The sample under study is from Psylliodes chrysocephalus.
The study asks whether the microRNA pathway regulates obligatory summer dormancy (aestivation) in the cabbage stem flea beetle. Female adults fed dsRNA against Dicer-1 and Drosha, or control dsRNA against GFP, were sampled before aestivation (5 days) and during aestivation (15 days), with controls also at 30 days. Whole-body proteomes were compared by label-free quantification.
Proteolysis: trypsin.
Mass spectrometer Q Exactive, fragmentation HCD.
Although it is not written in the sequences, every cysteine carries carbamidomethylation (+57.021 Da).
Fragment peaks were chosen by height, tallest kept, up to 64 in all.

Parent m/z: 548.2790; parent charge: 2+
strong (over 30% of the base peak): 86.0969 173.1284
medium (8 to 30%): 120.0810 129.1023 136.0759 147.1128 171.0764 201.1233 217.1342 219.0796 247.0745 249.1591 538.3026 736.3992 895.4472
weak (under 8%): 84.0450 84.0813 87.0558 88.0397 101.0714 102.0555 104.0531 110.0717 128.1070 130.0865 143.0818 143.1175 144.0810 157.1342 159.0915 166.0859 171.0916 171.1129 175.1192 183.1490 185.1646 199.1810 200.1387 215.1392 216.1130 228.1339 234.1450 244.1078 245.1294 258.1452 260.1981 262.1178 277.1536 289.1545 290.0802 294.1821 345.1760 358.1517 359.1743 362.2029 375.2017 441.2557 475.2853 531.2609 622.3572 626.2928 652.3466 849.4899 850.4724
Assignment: DMINFLQSK, confident, 99%
Mods: none | Theoretical neutral mass: 1094.5430 Da | Mass error: +0.4 ppm | Backbone bonds with an ion: 7 of 8 | Protein match: Multiple inositol polyphosphate phosphatase 1 (PSYICH_LOCUS1830, A0A9P0G874) | Location: 316-324 | Species: Psylliodes chrysocephalus | Neutral mass: 1094.543 Da | Order not fixed by the main ion series: D1-M2
Ions assigned: {"86.10": "immonium L/I", "219.08": "a2", "120.08": "immonium F", "247.07": "b2", "147.11": "y1", "129.10": "y1-H2O", "736.40": "y6", "84.08": "immonium K-NH3", "849.49": "y7", "130.09": "y1-NH3", "622.36": "y5", "87.06": "immonium N", "475.29": "y4", "234.15": "y2", "362.20": "y3", "84.05": "immonium Q-NH3", "104.05": "immonium M", "88.04": "a1", "345.18": "y3-NH3", "359.17": "int. MIN", "101.07": "immonium Q", "375.20": "int. INF"}